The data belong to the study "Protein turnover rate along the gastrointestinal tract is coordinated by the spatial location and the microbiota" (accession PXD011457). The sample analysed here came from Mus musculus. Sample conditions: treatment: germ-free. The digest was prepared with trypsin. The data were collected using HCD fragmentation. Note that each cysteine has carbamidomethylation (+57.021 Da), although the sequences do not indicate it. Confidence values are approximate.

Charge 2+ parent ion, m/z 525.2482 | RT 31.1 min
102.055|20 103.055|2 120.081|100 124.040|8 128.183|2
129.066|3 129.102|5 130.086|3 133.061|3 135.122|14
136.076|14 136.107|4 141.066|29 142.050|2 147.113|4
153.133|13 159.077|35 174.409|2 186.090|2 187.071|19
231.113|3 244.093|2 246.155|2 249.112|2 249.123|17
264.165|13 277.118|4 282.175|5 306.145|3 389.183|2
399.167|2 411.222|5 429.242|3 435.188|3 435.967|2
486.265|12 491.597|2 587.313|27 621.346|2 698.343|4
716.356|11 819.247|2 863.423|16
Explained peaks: immonium E at 102.055, immonium F at 120.081, y1-H2O at 135.122, y1-NH3 at 136.107, y1 at 153.133, a2 at 159.077, b2 at 187.071, int EF-CO at 249.123, y2-H2O at 264.165, int EF at 277.118, y2 at 282.175, a3 at 306.145, y3 at 429.242, int FETG at 435.188, y4 at 486.265, y5 at 587.313, y6-H2O at 698.343, y6 at 716.356, y7 at 863.423
Sequence: GEFETGFEK[Label:13C(6)], 99%
Mods: a heavy SILAC label on K9 | Explained intensity: 75% | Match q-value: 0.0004 | Residues the ladder does not order: G1-E2